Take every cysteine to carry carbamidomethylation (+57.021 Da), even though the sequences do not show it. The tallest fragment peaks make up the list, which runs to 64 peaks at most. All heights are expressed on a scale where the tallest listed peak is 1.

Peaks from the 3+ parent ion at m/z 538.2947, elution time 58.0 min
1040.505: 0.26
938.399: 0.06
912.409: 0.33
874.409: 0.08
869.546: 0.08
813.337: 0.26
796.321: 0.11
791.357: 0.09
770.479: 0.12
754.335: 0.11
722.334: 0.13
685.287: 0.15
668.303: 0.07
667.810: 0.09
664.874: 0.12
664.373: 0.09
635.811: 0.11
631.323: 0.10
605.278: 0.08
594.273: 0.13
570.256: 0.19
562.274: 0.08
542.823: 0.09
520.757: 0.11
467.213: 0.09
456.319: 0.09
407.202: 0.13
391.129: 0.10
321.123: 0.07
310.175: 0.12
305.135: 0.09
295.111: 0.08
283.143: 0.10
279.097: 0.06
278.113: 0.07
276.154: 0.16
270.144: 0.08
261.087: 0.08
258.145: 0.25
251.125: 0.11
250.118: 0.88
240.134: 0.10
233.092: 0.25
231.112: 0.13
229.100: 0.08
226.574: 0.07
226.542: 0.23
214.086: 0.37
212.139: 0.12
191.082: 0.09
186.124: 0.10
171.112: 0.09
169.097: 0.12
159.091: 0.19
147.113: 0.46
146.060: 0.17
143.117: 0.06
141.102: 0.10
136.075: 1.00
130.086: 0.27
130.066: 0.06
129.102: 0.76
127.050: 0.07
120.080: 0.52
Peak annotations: 147.113 (y1 +K), 456.319 (y4 +PVL), 770.479 (y7 +GKE), 869.546 (y8 +V), 542.823 (y10 2+ +SQ), 664.373 (y12 2+ +GW), 129.102 (y1-H2O), 130.086 (y1-NH3), 258.145 (a3), 159.091 (imm. W), 664.874 (y12 2+ isotope)
Top candidate: GDLGWSQVGKEPVLK
Posterior probability: 90%
Modified residues: none
Calculated mass: 1611.8621 Da
Intensity explained: 23%
Bonds covered: 6 of 14
Protein match: ABC-type dipeptide/oligopeptide/nickel transport system, permease component (Ferpe_0613, H9UB50)
Species: Fervidobacterium pennivorans
Probable second peptide in the scan: NYFM(+15.99)KVQDYMEK (3+), giving 276.154 (y2), 278.113 (b2), 570.256 (y4), 685.287 (y5), 912.409 (y7), 1040.505 (y8)

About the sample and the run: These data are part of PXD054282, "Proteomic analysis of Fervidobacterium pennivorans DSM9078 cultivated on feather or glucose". The sample comes from Fervidobacterium pennivorans DSM 9078. Sample details: strain: DSM 9078; genome: CP003260. The proteins were cleaved with trypsin. MS instrument: Orbitrap Exploris 480.